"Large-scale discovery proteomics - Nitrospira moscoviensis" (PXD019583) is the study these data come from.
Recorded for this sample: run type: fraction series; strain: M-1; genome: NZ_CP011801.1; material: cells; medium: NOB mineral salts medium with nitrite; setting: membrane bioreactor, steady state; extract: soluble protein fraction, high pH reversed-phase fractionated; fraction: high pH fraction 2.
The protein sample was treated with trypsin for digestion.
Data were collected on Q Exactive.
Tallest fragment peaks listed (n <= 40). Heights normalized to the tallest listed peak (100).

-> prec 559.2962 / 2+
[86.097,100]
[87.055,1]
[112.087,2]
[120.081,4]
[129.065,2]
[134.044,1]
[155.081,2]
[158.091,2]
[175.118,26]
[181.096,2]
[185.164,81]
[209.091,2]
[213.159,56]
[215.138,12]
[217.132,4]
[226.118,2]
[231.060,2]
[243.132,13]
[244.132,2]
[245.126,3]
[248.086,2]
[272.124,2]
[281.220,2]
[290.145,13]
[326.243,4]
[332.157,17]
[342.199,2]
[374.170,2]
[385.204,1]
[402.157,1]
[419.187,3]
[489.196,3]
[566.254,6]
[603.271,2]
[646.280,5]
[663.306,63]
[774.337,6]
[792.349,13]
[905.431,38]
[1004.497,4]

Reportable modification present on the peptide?
No modification to report.

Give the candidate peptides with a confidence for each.
IVIEPFEDR (0.99)

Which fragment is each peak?
immonium L/I 86.097; immonium R-NH3 112.087; immonium F 120.081; y1-NH3 158.091; y1 175.118; a2 185.164; b2 213.159; internal-IE-CO 215.138; internal-PF-CO 217.132; internal-IE 243.132; internal-PF 245.126; y2 290.145; b3 326.243; y5++ 332.157; internal-VIE 342.199; internal-EPF 374.170; y3-NH3 402.157; y3 419.187; internal-PFED 489.196; y4 566.254; y5-NH3 646.280; y5 663.306; y6-H2O 774.337; y6 792.349; y7 905.431; y8 1004.497

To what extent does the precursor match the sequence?
That is an error of -3.3 ppm, since the calculated m/z is 559.2980.

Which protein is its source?
Lipoprotein (NITMOv2_0584, A0A0K2G7W4), residues 49 to 57.